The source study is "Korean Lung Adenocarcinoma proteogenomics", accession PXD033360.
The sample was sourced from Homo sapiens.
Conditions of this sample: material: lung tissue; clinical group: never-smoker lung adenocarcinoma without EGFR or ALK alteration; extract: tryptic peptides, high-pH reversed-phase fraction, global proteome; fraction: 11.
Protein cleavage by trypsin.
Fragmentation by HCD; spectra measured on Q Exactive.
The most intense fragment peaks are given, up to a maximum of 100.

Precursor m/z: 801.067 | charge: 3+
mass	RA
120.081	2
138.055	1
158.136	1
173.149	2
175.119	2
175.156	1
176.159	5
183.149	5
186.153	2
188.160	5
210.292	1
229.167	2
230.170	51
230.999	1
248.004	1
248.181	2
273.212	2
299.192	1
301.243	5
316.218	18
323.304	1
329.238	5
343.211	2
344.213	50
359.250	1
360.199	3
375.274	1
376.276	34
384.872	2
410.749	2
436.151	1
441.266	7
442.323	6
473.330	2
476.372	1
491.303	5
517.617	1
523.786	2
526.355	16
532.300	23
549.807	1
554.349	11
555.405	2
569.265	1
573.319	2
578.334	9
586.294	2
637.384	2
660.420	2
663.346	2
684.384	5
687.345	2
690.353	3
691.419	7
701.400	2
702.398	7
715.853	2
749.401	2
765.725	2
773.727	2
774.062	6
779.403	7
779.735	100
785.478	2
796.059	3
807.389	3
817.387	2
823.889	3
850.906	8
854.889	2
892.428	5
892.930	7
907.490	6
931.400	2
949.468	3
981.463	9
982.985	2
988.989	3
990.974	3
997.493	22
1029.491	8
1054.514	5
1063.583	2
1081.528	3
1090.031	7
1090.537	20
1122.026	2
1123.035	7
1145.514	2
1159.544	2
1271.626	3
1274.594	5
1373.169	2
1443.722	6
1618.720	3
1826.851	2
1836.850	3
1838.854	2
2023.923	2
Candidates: {"[TMT6plex]-NPIM[Oxidation]SQC[Carbamidomethyl]FDRSELSDK[TMT6plex]": "firm"}
Modified residues: a TMT 6/10/11-plex tag on the N-terminus, oxidation on M4, carbamidomethylation on C7 and a TMT 6/10/11-plex tag on K16 | Elemental formula: C95[13C]8H167N25[15N]2O34S2 | Intensity explained: 63% | Cleavages seen: 12 of 15 | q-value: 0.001 | Residues whose order the peaks leave open: Q6-C7, F8-D9, S11-E12
Explained peaks: 120.081 [imm F]; 230.170 [whole tag]; 316.218 [a(1)+]; 344.213 [b(1)+]; 359.250 [y(1)-NH3+]; 376.276 [y(1)+]; 441.266 [b(2)+]; 491.303 [y(2)+]; 523.786 [y(7)-NH3++]; 526.355 [a(3)+]; 532.300 [y(7)++]; 554.349 [b(3)+]; 578.334 [y(3)+]; 637.384 [b(4)-CH4SO+]; 663.346 [y(9)++]; 691.419 [y(4)+]; 779.735 [precursor-CH4SO+++]; 807.389 [y(11)++]; 850.906 [y(12)++]; 907.490 [y(6)+]; 997.493 [y(15)-CH4SO++]; 1029.491 [y(15)++]; 1063.583 [y(7)+]; 1274.594 [b(9)-CH4SO+]